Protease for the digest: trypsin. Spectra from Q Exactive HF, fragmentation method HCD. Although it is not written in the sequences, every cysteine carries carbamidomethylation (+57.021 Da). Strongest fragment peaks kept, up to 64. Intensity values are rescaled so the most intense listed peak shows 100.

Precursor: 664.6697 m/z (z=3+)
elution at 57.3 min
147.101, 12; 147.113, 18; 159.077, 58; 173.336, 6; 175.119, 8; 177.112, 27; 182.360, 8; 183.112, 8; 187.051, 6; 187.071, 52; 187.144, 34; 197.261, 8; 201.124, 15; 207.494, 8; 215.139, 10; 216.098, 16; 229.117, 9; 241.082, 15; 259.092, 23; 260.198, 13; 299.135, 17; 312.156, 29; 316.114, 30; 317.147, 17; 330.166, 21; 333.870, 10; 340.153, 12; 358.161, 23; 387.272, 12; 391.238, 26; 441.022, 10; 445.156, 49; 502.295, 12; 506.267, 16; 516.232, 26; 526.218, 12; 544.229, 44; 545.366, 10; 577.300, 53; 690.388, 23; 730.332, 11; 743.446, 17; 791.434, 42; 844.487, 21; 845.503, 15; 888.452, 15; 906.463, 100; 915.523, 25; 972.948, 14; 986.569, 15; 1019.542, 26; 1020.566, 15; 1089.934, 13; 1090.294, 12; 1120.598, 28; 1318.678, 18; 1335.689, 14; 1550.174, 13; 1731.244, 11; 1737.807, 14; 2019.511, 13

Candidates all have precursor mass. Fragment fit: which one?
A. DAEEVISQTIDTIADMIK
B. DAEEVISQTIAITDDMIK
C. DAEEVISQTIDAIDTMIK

A, which is DAEEVISQTIDTIADMIK.

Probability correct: 99%
Fragment matches: 147.113 [y1], 260.198 [y2], 391.238 [y3], 506.267 [y4], 577.300 [y5], 690.388 [y6], 791.434 [y7], 906.463 [y8], 1019.542 [y9], 1120.598 [y10], 1335.689 [y12], 187.071 [b2], 316.114 [b3], 445.156 [b4], 544.229 [b5], 888.452 [y8-H2O], 1318.678 [y12-NH3], 526.218 [b5-H2O], 159.077 [a2], 516.232 [a5], 183.112 [IS-H2O internal], 187.144 [TI-CO internal], 201.124 [IS internal], 215.139 [TI internal], 216.098 [SQ internal], 229.117 [EV internal], 241.082 [EE-H2O internal], 259.092 [EE internal], 299.135 [SQT-H2O internal], 312.156 [TID-H2O internal], 317.147 [SQT internal], 330.166 [TID internal], 340.153 [EEV-H2O internal], 358.161 [EEV internal]